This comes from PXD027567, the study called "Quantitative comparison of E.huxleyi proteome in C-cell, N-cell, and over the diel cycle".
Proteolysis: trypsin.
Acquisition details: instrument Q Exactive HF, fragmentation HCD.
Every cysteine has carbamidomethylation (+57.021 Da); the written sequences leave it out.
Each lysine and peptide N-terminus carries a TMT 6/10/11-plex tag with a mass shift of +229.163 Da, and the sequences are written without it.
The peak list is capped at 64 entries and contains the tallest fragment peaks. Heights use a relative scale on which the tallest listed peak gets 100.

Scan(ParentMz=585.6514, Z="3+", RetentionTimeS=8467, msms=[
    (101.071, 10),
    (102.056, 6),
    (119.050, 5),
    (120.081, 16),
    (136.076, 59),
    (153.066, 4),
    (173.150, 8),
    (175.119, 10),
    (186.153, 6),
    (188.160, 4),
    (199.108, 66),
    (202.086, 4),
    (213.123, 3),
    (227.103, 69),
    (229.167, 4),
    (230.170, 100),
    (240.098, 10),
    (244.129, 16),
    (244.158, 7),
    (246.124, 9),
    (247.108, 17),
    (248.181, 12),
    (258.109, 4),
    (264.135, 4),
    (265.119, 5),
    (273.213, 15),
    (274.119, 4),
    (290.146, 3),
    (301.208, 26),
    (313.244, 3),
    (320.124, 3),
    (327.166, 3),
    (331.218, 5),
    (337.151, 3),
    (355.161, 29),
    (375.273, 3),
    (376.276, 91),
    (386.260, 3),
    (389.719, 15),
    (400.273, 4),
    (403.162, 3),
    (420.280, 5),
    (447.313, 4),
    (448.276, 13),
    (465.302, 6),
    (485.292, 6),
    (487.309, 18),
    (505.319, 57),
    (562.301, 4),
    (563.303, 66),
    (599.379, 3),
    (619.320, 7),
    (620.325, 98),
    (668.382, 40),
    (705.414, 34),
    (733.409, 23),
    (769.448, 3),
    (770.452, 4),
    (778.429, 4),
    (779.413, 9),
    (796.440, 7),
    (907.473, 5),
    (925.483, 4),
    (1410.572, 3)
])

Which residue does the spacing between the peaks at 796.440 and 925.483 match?
The gap equals 129.043 and corresponds to glutamate (E), which has a residue mass of 129.043.

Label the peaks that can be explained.
101.071 = Q immonium, 102.056 = E immonium, 120.081 = F immonium, 136.076 = Y immonium, 199.108 = int. PE-CO, 227.103 = int. PE, 230.170 = cleaved tag, 240.098 = int. EQ-H2O, 244.158 = y_2-H2O++, 258.109 = int. EQ, 273.213 = a_1, 301.208 = b_1, 320.124 = int. FDG, 337.151 = int. PEQ-H2O, 355.161 = int. PEQ, 376.276 = y_1, 389.719 = y_4-H2O++, 420.280 = a_2, 448.276 = b_2, 487.309 = y_2-H2O, 505.319 = y_2, 563.303 = b_3, 620.325 = b_4, 668.382 = y_3, 705.414 = a_5, 733.409 = b_5, 778.429 = y_4-H2O, 779.413 = y_4-NH3, 796.440 = y_4, 907.473 = y_5-H2O, 925.483 = y_5

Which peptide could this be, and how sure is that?
AFDGIPEQYEK
Probability: 99%

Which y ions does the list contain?
y1, y2, y3, y4 and y5.

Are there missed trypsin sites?
It has none.

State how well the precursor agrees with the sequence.
The deviation from the calculated m/z of 585.6504 is +1.8 ppm.

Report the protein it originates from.
60S ribosomal protein L13a (EHUX00137_LOCUS3051, A0A7S3RJ88), residues 117 to 127; the same sequence is also encoded elsewhere (other genes: 2).